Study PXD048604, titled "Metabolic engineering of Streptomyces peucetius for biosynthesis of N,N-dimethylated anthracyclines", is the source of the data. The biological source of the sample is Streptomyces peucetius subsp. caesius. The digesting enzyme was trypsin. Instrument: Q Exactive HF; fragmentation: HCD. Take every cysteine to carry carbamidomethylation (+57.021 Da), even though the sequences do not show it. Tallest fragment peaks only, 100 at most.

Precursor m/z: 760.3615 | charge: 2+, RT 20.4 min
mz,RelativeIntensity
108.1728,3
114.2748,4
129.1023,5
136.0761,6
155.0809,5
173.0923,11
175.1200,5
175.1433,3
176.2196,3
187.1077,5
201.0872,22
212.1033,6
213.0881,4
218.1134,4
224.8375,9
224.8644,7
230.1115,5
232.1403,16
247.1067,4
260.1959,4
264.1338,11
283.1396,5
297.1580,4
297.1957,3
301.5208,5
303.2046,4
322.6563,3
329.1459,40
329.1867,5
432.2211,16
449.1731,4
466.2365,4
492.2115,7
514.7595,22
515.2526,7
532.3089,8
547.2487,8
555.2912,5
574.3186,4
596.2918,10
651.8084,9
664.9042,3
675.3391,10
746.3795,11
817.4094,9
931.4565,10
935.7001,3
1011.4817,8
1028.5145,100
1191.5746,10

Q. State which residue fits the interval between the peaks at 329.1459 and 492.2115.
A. For a gap of 163.0656, the match is tyrosine (Y), with residue mass 163.0633.

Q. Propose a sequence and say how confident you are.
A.
1. AEQYPNAAKDAEGR, 99%

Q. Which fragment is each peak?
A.
m/z 1028.5145: y10
m/z 329.1459: b3
m/z 514.7595: y10++
m/z 201.0872: b2
m/z 432.2211: y4
m/z 232.1403: y2
m/z 746.3795: y7
m/z 173.0923: a2
m/z 596.2918: y11++
m/z 675.3391: y6
m/z 931.4565: y9
m/z 1191.5746: y11
m/z 817.4094: y8
m/z 651.8084: y12-NH3++
m/z 547.2487: y5
m/z 1011.4817: y10-NH3
m/z 492.2115: b4
m/z 136.0761: imm(Y)
m/z 212.1033: internal PN
m/z 283.1396: internal PNA
m/z 175.1200: y1
m/z 466.2365: y9++

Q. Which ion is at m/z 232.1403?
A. m/z 232.1403 is assigned as y2, that is, the last 2 residues (GR), charge 1+.

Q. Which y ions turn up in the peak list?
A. y1, y2, y4, y5, y6, y7, y8, y9, y10 and y11.

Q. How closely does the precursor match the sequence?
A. Theoretical m/z = 760.3604, thus error = +1.4 ppm.

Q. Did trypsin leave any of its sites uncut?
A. Missed cleavages: 1; C-terminal to K9.